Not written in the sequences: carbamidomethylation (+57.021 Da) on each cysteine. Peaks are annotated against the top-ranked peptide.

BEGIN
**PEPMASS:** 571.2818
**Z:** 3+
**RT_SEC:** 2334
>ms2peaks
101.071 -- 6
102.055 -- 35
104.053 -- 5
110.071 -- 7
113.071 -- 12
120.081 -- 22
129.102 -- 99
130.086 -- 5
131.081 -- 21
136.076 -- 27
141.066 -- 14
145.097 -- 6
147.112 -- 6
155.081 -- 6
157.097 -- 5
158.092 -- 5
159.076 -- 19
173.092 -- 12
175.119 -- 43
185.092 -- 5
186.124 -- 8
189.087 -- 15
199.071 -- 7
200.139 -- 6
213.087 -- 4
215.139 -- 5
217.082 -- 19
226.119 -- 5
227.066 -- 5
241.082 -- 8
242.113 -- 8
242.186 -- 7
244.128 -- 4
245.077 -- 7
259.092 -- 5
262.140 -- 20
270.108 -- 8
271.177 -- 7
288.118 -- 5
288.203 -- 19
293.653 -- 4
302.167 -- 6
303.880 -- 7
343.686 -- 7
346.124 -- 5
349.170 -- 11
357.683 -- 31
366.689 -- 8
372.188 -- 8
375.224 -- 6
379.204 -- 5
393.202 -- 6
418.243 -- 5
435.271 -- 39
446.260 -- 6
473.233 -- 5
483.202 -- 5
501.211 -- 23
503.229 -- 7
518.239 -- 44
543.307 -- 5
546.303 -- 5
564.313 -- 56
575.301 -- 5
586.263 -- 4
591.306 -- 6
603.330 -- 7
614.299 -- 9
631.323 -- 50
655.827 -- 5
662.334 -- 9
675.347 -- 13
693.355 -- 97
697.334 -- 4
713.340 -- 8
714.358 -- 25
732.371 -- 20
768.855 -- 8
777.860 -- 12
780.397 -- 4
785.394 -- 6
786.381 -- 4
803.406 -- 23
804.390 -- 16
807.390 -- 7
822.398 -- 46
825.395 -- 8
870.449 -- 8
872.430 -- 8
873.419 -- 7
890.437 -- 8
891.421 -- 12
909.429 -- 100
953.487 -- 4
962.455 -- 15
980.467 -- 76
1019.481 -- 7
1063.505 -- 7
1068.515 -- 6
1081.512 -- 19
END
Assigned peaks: y1 at 175.119, y2 at 288.203, y3 at 435.271, y4 at 564.313, y5 at 693.355, y6 at 822.398, y7 at 909.429, y8 at 980.467, y9 at 1081.512, b5 at 518.239, b6 at 631.323, b7 at 732.371, b7 2+ at 366.689, b8 at 803.406, b9 at 890.437, b10 at 1019.481, y1-NH3 at 158.092, y2-NH3 at 271.177, y3-NH3 at 418.243, y4-H2O at 546.303, y5-H2O at 675.347, y6-H2O at 804.390, y7-H2O at 891.421, y8-H2O at 962.455, y9-H2O at 1063.505, b5-NH3 at 501.211, b6-NH3 at 614.299, b7-H2O at 714.358, b7-H2O 2+ at 357.683, b8-H2O at 785.394, b8-NH3 at 786.381, b8-H2O 2+ at 393.202, b9-H2O at 872.430, b9-NH3 at 873.419, a6 at 603.330, internal-AS-CO at 131.081, internal-AS-H2O at 141.066, internal-TA-CO at 145.097, internal-TA-H2O at 155.081, internal-AS at 159.076, internal-TA at 173.092, internal-SE-CO at 189.087, internal-SE-H2O at 199.071, internal-LT at 215.139, internal-SE at 217.082, internal-EE-H2O at 241.082, internal-EE at 259.092, internal-ASE-H2O at 270.108, internal-ASE at 288.118, internal-SEE at 346.124, internal-GSNL at 372.188, Imm-E at 102.055, Imm-M at 104.053, Imm-F at 120.081
Assignment: KMGSNLTASEEEFLR (near certain)
PTMs: none
Calculated mass: 1710.8247 Da
Explained intensity: 72%
Cleavages seen: 10 of 14
Protein: Beta-catenin-interacting protein 1 (CTNNBIP1, Q9NSA3)
Position in protein: 28-42
Species: Homo sapiens
Observed mass: 1710.824 Da

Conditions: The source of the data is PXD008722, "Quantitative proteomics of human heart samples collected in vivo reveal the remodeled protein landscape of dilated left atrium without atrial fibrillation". Sample source (organism): Homo sapiens. Sample conditions: material: right atrium biopsy; clinical group: mitral valve regurgitation; fraction: 1. Protease used: trypsin. Fragmentation by HCD; spectra measured on Q Exactive.